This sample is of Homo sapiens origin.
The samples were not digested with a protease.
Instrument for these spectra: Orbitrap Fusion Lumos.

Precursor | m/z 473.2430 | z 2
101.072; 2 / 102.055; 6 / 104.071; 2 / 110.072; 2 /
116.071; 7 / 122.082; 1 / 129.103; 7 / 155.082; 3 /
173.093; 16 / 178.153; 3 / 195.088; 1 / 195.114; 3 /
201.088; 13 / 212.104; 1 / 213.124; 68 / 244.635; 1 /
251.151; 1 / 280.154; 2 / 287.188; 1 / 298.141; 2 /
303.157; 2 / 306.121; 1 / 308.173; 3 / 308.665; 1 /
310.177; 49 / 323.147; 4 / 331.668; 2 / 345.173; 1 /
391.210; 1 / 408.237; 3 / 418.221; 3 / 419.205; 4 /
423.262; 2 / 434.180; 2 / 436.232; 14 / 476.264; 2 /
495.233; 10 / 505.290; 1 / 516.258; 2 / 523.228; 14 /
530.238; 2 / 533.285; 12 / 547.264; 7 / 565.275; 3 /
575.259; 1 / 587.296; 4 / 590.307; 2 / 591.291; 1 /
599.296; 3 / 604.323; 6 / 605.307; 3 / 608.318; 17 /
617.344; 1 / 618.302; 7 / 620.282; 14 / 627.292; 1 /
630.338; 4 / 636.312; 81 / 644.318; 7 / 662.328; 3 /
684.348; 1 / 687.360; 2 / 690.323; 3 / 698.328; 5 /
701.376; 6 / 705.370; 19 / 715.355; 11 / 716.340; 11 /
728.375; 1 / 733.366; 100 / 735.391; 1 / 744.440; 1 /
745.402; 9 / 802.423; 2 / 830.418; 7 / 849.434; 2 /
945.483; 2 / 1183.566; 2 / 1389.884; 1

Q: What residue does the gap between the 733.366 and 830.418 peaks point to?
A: Observed 97.052, residue mass 97.053, matched to proline (P).

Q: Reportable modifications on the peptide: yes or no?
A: Nope.

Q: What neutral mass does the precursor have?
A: Using (m/z − 1.00728) × 2, the mass is 944.471 Da.

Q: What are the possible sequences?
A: AEQGHLPPP, confident

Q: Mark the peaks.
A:
- y1, 116.071
- y2, 213.124
- y3, 310.177
- y4, 423.262
- y6, 617.344
- y7, 745.402
- b2, 201.088
- b5, 523.228
- b6, 636.312
- b7, 733.366
- b8, 830.418
- y2-H2O, 195.114
- y7-NH3, 728.375
- b6-H2O, 618.302
- b7-H2O, 715.355
- b7-NH3, 716.340
- a2, 173.093
- a5, 495.233
- a6, 608.318
- a7, 705.370
- a8, 802.423
- precursor, 945.483
- int. GH, 195.088
- int. HL, 251.151
- int. GHL, 308.173
- int. QGH, 323.147
- int. QGHL, 436.232
- imm(Q), 101.072
- imm(E), 102.055
- imm(H), 110.072